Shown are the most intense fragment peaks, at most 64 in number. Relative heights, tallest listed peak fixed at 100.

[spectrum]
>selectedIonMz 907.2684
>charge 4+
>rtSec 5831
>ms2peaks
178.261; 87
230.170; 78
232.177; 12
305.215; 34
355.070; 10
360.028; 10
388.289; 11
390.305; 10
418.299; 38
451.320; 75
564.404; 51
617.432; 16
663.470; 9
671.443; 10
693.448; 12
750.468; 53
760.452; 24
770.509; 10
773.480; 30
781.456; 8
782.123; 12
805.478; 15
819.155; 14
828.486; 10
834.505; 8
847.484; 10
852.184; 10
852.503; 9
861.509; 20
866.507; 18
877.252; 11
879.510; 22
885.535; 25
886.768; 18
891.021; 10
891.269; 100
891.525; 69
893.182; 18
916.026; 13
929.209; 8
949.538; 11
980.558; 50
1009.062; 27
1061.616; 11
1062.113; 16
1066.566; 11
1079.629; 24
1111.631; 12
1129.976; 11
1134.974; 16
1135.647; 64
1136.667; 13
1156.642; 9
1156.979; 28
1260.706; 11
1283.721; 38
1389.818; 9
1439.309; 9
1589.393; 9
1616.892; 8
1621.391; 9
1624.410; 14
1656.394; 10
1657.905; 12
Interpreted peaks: 451.320: y1 +K[TMTpro] | 564.404: y2 +L | 693.448: y3 +E | 750.468: y4 +G | 879.510: y5 +E | 980.558: y6 +T | 1079.629: y7 +V | 1283.721: y9 +GF | 916.026: y11 2+ +K[TMTpro]D | 1009.062: y13 2+ +AD | 1066.566: y14 2+ +D | 893.182: y16 3+ +K[TMTpro]I | 418.299: b1 +[TMTpro]-L | 834.505: b5 | 949.538: b6 +D | 805.478: b9 2+ +K[TMTpro]ID | 861.509: y5-H2O | 1061.616: y7-H2O | 671.443: b4-CH4SO | 770.509: b5-CH4SO | 885.535: b6-CH4SO | 390.305: a1 | 891.269: prec-CH4SO 4+ | 305.215: tag ion | 891.525: prec-CH4SO 4+ isotope
Match: [TMTpro]-LGM[Oxidation]IVDK[TMTpro]IDADK[TMTpro]DGFVTEGELK[TMTpro] - 0.99
Elemental formula: C137[13C]28H273N29[15N]8O49S; Calculated mass: 3625.0431 Da; Share of listed intensity explained: 52%; Bond coverage: 14 of 21; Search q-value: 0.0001; Protein match: Calumenin (Calu, Q6XLQ8); Position in protein: 73-94; Protein's organism: Mus musculus; Order taken from the database: G2-V5, K7-I8, A10-D11, K12-D13, G14-F15

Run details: The sample is from Mus musculus. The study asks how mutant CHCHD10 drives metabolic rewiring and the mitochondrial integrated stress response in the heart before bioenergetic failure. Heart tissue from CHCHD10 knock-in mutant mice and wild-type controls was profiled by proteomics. Conditions of this sample: material: heart. Digestion: trypsin. Instrument = Orbitrap Fusion Lumos; fragmentation = HCD.